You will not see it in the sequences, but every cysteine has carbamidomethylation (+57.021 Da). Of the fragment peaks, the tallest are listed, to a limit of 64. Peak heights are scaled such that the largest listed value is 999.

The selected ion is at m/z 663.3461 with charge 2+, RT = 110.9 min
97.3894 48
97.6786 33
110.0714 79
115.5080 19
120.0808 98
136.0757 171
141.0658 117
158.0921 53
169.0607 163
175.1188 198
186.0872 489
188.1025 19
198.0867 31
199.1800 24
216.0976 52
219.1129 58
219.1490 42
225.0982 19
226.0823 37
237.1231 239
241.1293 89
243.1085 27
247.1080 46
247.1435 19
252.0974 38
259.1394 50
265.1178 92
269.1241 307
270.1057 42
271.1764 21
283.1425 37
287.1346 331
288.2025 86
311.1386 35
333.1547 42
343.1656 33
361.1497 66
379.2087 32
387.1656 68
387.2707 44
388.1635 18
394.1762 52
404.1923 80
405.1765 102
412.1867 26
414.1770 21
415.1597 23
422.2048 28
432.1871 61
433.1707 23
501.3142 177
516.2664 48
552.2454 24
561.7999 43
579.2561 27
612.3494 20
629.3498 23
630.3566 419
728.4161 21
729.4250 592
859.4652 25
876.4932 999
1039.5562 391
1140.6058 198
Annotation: y_1 (175.1188), y_2 (288.2025), y_3 (387.2707), y_4 (501.3142), y_5 (630.3566), y_6 (729.4250), y_7 (876.4932), y_8 (1039.5562), y_9 (1140.6058), b_2 (186.0872), b_3 (287.1346), y_2-NH3 (271.1764), y_5-H2O (612.3494), y_7-NH3 (859.4652), y_9-H2O^2 (561.7999), b_2-NH3 (169.0607), b_3-H2O (269.1241), b_3-NH3 (270.1057), b_4-H2O (432.1871), b_4-NH3 (433.1707), b_5-H2O (579.2561), a_2 (158.0921), a_3 (259.1394), internal NT-CO (188.1025), internal NT-H2O (198.0867), internal NT (216.0976), internal FV-CO (219.1490), internal TY-CO (237.1231), internal TY-H2O (247.1080), internal FV (247.1435), internal TY (265.1178), internal YF-CO (283.1425), internal YF (311.1386), internal TYF-H2O (394.1762), internal TYF (412.1867), immonium F (120.0808), immonium Y (136.0757)
Sequences that fit:
  ANTYFVENVLR	0.99
Calculated monoisotopic mass: 1324.6776 Da
Error: +0.1 ppm
Explained intensity: 82%
Bond coverage: 9 of 10
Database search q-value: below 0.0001
Protein match: Uncharacterized protein (LtaPh_2409100, A0A640KI98)
Organism: Leishmania tarentolae
Stretches of unproven order: A1-N2

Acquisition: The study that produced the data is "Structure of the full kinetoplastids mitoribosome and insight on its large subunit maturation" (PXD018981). Species listed for the study: Leishmania tarentolae and Trypanosoma cruzi cruzi. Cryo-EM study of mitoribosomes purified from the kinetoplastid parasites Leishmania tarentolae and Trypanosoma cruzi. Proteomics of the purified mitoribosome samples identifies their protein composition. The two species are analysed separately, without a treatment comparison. The peptides result from digestion with trypsin. Instrument: Q Exactive (fragmentation by HCD).